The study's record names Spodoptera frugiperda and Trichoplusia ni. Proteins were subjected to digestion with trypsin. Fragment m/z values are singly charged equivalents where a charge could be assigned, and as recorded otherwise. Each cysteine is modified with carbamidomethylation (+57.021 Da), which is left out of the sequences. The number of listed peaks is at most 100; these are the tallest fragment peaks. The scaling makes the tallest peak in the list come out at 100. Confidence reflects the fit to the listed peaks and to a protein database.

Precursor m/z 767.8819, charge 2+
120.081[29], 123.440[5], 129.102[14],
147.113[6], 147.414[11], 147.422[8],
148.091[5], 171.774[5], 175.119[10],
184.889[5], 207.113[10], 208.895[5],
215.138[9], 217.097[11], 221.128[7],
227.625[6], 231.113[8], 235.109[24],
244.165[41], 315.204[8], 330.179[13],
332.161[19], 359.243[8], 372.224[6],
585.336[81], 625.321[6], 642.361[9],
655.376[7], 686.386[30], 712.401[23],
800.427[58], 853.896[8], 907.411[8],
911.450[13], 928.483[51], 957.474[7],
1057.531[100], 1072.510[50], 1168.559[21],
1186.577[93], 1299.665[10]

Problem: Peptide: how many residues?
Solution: Number of residues: 15.

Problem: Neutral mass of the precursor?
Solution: Result 1533.749 Da; calc: (m/z − 1.00728) × 2.

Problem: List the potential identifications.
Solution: FTTIDMNGPGSVAPK (99%)

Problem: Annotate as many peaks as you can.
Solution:
* 1072.510 = y11
* 244.165 = y2
* 120.081 = F immonium
* 712.401 = y8
* 1168.559 = y12-NH3
* 332.161 = b3-H2O
* 129.102 = y1-H2O
* 231.113 = b2-H2O
* 315.204 = y3
* 655.376 = y7
* 221.128 = a2
* 957.474 = y10
* 147.113 = y1
Probable second peptide in the scan: FSIEEQNTPEALR, charge 2, m/z 767.38; its peaks: y1 175.119, b2 235.109, y3 359.243, y5 585.336, y6 686.386, y7 800.427, y8 928.483, y9 1057.531, y10 1186.577